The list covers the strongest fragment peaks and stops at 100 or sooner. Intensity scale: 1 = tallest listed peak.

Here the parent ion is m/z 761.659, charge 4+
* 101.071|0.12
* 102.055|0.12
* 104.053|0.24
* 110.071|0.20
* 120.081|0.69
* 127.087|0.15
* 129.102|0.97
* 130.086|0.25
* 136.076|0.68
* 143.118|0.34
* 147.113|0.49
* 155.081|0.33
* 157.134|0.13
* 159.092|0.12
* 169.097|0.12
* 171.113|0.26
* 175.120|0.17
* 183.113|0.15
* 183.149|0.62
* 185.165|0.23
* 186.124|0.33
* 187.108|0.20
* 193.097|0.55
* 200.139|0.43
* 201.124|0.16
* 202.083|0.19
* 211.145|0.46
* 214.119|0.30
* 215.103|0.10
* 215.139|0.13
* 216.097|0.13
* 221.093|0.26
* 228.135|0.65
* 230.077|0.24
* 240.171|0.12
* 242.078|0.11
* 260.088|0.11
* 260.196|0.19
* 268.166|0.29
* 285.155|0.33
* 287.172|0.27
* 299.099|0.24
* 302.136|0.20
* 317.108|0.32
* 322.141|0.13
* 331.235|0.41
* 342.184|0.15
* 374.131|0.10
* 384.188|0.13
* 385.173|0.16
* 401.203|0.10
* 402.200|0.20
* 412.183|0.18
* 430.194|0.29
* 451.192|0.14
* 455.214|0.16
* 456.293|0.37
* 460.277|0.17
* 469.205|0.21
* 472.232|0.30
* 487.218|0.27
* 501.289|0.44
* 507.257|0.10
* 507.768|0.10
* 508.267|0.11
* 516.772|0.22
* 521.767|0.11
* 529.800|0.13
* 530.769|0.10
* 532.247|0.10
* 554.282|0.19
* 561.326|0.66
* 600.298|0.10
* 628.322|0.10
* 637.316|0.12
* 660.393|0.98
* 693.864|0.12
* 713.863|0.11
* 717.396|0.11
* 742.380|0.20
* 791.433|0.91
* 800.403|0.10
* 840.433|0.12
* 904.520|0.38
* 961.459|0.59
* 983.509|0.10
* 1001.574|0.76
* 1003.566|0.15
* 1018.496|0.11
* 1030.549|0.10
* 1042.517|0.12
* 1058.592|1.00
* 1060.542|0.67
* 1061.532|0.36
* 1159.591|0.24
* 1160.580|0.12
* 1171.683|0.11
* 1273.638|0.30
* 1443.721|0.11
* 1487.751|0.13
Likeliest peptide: GC(+57.02)TGKQITDVVNIGIGGSDLGPLMVTEALK
How sure: 0.90
PTMs: carbamidomethylation on C2; Molecular formula: C130H223N35O44S2; Intensity explained: 46%; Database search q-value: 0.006; Neutral mass: 3042.607 Da
Identified fragments: y10 at 1058.592, y6 at 660.393, y1-H2O at 129.102, y7 at 791.433, y9 at 1001.574, y5 at 561.326, int GIG at 228.135, y1 at 147.113, y9++ at 501.289, y3 at 331.235, y8 at 904.520, b22-H2O++ at 1061.532, int NIG at 285.155, int GGSD at 317.108, b12 at 1273.638, int LGP at 268.166, int TGK at 287.172, y1-NH3 at 130.086, b11 at 1159.591, immonium M at 104.053, int TEA at 302.136, int GGS at 202.083, y2 at 260.196, y4 at 460.277, int PLM at 342.184, y10++ at 529.800, b12++ at 637.316, immonium E at 102.055, immonium Q at 101.071, b13++ at 693.864, y11 at 1171.683, int GSD at 260.088, b14 at 1443.721, int GSD-H2O at 242.078, b14-NH3++ at 713.863, int VTEA at 401.203

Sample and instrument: Digestion protease: trypsin. Setup: Q Exactive Plus, HCD.